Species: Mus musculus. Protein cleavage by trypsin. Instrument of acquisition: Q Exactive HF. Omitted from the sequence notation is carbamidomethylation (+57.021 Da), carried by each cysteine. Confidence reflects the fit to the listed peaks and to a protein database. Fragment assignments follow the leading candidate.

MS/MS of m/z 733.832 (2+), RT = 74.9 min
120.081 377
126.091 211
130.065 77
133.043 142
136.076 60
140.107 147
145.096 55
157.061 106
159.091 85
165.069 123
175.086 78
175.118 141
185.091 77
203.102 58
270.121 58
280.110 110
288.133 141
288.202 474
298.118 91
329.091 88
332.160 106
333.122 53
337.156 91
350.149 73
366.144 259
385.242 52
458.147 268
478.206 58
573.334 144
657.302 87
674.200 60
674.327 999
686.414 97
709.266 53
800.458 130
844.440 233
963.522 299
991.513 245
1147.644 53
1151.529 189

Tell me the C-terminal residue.
R, arginine.

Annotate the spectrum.
175.118 y1 +R | 288.202 y2 +I | 674.327 y5 +PCE | 844.440 y6 +K(+42.01) | 1151.529 y8 +CF | 657.302 y5-NH3 | 298.118 b2-H2O | 458.147 b3-H2O | 288.133 a2 | 120.081 imm(F) | 126.091 imm(K(ac)-NH3) | 133.043 imm(C(cam)) | 159.091 imm(W)

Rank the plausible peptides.
EWCFK(+42.01)PCEIR
Match probability: 99%